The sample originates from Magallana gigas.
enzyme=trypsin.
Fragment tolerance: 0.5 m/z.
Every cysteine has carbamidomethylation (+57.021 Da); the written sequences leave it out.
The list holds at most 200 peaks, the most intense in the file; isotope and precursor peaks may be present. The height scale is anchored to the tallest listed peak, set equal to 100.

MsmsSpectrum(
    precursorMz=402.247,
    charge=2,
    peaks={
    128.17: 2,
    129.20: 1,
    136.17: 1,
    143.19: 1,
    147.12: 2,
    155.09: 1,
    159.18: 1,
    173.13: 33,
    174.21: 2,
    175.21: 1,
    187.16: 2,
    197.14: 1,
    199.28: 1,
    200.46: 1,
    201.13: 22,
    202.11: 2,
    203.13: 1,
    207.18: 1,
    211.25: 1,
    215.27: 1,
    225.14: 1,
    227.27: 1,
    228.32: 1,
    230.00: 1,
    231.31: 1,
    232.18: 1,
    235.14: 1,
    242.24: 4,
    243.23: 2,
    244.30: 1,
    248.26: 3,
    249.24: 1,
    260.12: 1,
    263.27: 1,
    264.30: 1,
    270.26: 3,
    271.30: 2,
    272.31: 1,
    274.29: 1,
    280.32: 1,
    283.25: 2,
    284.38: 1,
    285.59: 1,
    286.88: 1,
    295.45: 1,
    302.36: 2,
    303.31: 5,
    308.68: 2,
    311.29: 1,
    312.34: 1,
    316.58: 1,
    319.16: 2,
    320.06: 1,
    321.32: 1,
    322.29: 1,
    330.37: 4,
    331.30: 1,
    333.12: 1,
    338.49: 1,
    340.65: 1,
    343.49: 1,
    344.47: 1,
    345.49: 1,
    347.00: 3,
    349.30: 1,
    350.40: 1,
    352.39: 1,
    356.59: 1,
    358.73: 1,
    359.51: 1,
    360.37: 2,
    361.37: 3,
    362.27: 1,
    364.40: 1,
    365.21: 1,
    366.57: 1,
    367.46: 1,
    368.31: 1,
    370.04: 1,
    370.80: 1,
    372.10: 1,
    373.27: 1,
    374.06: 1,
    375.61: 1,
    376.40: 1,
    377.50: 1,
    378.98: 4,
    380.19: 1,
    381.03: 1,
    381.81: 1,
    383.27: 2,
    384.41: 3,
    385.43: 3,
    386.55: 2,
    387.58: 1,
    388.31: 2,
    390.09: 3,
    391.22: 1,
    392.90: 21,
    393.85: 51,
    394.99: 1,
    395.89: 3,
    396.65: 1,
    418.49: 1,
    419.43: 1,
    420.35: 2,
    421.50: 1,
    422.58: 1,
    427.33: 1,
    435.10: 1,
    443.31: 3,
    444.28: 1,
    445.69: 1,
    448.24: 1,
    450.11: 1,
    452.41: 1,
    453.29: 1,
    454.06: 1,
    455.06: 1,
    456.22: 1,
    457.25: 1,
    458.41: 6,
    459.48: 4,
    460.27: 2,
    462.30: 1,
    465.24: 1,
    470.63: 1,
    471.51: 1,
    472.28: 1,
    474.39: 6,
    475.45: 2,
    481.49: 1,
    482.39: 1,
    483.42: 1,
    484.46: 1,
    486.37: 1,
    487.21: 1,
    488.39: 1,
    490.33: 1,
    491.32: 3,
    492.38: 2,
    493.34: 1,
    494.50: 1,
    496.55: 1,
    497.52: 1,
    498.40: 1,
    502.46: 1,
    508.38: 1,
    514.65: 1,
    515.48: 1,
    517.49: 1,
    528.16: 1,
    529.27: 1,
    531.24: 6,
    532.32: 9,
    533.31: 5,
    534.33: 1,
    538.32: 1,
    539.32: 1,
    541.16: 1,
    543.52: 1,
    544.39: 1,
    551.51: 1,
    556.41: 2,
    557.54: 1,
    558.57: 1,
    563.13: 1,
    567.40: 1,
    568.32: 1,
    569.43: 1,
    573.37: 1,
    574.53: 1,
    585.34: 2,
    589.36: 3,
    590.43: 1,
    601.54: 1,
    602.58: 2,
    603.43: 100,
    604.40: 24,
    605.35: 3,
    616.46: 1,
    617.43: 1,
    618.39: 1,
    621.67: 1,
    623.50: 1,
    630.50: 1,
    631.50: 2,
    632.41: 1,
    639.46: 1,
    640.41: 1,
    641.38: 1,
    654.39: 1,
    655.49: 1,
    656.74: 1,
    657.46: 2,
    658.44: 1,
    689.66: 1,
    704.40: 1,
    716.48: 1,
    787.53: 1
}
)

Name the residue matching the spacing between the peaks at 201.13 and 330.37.
The distance between the peaks is 129.24, which fits the residue mass of glutamate (E), 129.04.

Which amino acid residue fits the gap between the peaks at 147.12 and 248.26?
The gap amounts to 101.14; the matching residue is threonine (T) at residue mass 101.05.

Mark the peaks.
y(1) (147.12), y(2) (248.26), y(3) (361.37), y(4) (474.39), y(5) (603.43), b(2) (201.13), b(3) (330.37), b(4) (443.31), b(5) (556.41), a(2) (173.13), y(3) isotope (362.27), b(4) isotope (444.28), y(4) isotope (475.45), b(5) isotope (557.54), y(5) isotope (604.40)

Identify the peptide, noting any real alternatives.
SIELITK (0.90)